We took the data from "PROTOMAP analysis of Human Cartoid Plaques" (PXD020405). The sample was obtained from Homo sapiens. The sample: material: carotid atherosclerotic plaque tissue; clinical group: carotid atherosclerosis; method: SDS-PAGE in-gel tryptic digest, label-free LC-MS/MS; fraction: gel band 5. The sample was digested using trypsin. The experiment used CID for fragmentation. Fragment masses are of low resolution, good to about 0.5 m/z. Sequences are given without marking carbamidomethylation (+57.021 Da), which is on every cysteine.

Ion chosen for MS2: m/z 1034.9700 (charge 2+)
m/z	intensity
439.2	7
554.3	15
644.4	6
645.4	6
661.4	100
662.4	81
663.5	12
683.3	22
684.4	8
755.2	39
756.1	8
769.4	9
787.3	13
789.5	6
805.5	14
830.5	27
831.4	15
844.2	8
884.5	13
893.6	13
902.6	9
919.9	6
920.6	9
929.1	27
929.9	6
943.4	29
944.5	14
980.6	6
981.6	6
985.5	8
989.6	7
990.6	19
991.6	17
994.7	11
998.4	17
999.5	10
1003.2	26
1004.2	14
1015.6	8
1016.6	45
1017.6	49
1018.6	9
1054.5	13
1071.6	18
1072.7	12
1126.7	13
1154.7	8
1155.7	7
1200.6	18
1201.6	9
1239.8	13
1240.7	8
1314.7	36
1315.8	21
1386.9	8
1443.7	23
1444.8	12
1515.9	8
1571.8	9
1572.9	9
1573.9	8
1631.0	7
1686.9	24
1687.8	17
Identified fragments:
- y3, 439.2
- y4, 554.3
- y5, 683.3
- y5 isotope, 684.4
- b7, 755.2
- b7 isotope, 756.1
- y6, 830.5
- y6 isotope, 831.4
- y13^2+, 844.2
- y14^2+, 893.6
- y15^2+, 929.1
- y7, 943.4
- y7 isotope, 944.5
- b9-18, 980.6
- b9-17, 981.6
- y16^2+, 985.5
- b9, 998.4
- b9 isotope, 999.5
- y8-17, 1054.5
- y8, 1071.6
- y8 isotope, 1072.7
- b10, 1126.7
- y9, 1200.6
- y9 isotope, 1201.6
- b11, 1239.8
- b11 isotope, 1240.7
- y10, 1314.7
- y10 isotope, 1315.8
- b12, 1386.9
- y11, 1443.7
- y11 isotope, 1444.8
- b13, 1515.9
- y12, 1571.8
- y12 isotope, 1572.9
- b14, 1631.0
- y13, 1686.9
- y13 isotope, 1687.8
Possible sequences:
1. VLAVN(+0.98)QENEQLM(+15.99)EDYEK | 0.80
2. VLAVNQ(+0.98)ENEQLM(+15.99)EDYEK | 0.15
Protein match: Alpha-actinin-1 (ACTN1, P12814) | Taxon: Homo sapiens | Measured neutral mass: 2067.925 Da